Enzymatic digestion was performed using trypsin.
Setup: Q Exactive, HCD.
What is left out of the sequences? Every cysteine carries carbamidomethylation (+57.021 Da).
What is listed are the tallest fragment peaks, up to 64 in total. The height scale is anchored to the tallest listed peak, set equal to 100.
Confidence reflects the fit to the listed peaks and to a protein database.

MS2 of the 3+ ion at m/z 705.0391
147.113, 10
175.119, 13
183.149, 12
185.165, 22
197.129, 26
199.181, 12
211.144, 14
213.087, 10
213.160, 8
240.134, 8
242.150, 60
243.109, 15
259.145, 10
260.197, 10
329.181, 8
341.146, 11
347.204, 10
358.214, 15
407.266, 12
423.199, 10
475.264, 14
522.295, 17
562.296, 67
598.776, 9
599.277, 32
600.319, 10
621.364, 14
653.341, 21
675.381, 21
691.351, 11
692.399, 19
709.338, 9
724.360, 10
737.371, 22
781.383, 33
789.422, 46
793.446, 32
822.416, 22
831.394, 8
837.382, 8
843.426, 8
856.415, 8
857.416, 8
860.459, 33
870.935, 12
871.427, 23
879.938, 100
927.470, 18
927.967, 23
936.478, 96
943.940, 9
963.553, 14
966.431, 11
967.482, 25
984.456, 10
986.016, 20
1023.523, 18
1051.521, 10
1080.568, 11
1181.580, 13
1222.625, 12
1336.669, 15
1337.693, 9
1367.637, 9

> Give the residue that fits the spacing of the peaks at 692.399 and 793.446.
Taking the difference yields 101.047, in agreement with threonine (T), residue mass 101.048.

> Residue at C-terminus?
It is lysine (K).

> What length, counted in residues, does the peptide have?
Length: 21 residues.

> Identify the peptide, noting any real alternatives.
AAVIN[Deamidated]GLHNSGDGLTAVDFLK
Confidence in the match: 0.98

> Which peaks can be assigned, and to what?
| m/z | ion |
|---|---|
| 147.11 | y1 |
| 185.17 | int. VI-28 |
| 213.16 | int. VI |
| 242.15 | b3 |
| 260.20 | y2 |
| 407.27 | y3 |
| 423.20 | int. N[Deamidated]GLH |
| 522.30 | y4 |
| 621.36 | y5 |
| 692.40 | y6 |
| 737.37 | y14^2+ |
| 793.45 | y7 |
| 822.42 | y16^2+ |
| 870.94 | y17-18^2+ |
| 871.43 | y17-17^2+ |
| 879.94 | y17^2+ |
| 927.97 | y18-17^2+ |
| 936.48 | y18^2+ |
| 963.55 | y9 |
| 986.02 | y19^2+ |
| 1222.63 | y12 |
| 1336.67 | y13 |

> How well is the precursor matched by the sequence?
The calculated m/z comes out at 705.0357, for an error of +4.9 ppm.

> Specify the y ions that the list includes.
y1, y2, y3, y4, y5, y6, y7, y9, y12, y13, y14, y16, y17, y18 and y19.

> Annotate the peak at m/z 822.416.
m/z 822.416 = y16^2+; the last 16 residues (GLHNSGDGLTAVDFLK), charge 2+.

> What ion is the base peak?
m/z 879.938 is labelled y17^2+, which refers to the last 17 residues (NGLHNSGDGLTAVDFLK), charge 2+.